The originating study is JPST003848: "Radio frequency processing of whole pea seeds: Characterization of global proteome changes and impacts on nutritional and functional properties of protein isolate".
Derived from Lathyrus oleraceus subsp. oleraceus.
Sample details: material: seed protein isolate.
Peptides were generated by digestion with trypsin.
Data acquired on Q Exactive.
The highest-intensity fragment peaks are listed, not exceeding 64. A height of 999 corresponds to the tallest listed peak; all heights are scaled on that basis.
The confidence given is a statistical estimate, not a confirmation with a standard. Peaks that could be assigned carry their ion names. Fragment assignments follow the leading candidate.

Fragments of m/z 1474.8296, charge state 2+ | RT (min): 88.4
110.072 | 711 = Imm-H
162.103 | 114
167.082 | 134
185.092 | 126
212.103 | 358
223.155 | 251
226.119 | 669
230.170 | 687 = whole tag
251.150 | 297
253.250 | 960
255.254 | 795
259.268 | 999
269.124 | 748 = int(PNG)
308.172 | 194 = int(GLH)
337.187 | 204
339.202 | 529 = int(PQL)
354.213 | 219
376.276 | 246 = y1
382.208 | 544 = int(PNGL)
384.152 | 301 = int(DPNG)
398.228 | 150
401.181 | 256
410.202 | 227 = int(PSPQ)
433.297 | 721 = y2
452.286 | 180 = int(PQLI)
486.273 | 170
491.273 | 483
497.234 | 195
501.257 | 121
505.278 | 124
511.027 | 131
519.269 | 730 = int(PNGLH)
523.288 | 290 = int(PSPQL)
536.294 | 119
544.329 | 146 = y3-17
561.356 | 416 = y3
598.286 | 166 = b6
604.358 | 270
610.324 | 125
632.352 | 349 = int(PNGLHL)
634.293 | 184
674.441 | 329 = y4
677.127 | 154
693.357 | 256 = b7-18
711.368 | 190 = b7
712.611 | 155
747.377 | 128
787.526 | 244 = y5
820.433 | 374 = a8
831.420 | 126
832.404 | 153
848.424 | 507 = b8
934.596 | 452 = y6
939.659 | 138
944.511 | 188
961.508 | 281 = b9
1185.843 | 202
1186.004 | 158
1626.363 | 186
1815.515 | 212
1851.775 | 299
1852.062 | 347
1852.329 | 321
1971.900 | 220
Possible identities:
#1 TIDPNGLHLPSFSPSPQLIFIIQGK[TMT6plex] (fairly confident)
Formula: C135[13C]4H219N32[15N]O37
Calculated mass: 2947.6374 Da
Intensity explained: 48%
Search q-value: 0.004
Neutral mass: 2947.645 Da
Residues whose order the peaks leave open: T1-G6, P10-I19